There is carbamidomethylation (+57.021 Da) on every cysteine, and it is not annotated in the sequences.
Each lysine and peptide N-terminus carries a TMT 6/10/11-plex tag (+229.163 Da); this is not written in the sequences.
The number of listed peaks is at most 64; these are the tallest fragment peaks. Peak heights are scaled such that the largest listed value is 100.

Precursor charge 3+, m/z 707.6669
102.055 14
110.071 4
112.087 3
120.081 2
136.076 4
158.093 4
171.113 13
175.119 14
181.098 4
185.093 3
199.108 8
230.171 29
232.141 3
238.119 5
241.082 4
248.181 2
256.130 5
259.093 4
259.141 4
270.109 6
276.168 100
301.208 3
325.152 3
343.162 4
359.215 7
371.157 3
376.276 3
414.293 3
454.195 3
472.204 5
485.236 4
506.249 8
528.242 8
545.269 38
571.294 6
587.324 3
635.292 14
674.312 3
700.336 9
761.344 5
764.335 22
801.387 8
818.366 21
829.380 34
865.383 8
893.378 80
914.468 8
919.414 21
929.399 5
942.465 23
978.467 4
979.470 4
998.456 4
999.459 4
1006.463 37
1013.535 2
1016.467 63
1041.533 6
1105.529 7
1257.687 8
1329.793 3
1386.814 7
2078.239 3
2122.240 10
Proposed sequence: EM[Oxidation]EEELVPTGSEPGDTR
Confidence: 0.99
Molecular formula: C84[13C]4H142N21[15N]O36S
Theoretical neutral mass: 2119.9782 Da
Share of listed intensity explained: 88%
From protein: 182 kDa tankyrase-1-binding protein (TNKS1BP1, Q9C0C2)
Location: 19-35
Protein's organism: Homo sapiens
Measured neutral mass: 2119.979 Da
Residues whose order the peaks leave open: P13-D15
Ion assignments: E immonium at 102.055, R-NH3 immonium at 112.087, y1-NH3 at 158.093, PT-CO internal at 171.113, y1 at 175.119, PT-H2O internal at 181.098, PT internal at 199.108, tag ion at 230.171, PTG-H2O internal at 238.119, EE-H2O internal at 241.082, PTG internal at 256.130, EE internal at 259.093, y2-NH3 at 259.141, PGD internal at 270.109, y2 at 276.168, PTGS internal at 343.162, b1 at 359.215, GSEP internal at 371.157, PTGSE internal at 472.204, b2 at 506.249, y5-NH3 at 528.242, y5 at 545.269, b3-CH4SO at 571.294, b3 at 635.292, y6 at 674.312, b4-CH4SO at 700.336, y7 at 761.344, b4 at 764.335, y8 at 818.366, b5-CH4SO at 829.380, a5 at 865.383, b5 at 893.378, y9 at 919.414, b6-CH4SO at 942.465, a6 at 978.467, a6 13C at 979.470, y10-H2O at 998.456, y10-H2O 13C at 999.459, b6 at 1006.463, y10 at 1016.467, b7-CH4SO at 1041.533, b7 at 1105.529

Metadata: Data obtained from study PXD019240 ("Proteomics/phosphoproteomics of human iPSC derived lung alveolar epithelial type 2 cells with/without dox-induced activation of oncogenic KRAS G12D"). Sample source (organism): Homo sapiens. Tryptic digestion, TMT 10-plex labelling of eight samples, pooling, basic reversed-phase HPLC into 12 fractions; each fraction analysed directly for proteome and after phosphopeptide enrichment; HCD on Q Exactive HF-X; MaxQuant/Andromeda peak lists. Conditions of this sample: strain: iPSC line with NKX2-1 GFP and SFTPC tdTomato reporters; material: iPSC-derived alveolar epithelial type 2 cells; genotype: doxycycline-inducible KRAS G12D in AAVS1; extract: whole proteome; tmt mix: doxycycline vs vehicle. The sample was digested using trypsin. Acquisition was done on Q Exactive HF-X. Where isotope peaks gave a fragment's charge, it was converted to its singly charged m/z.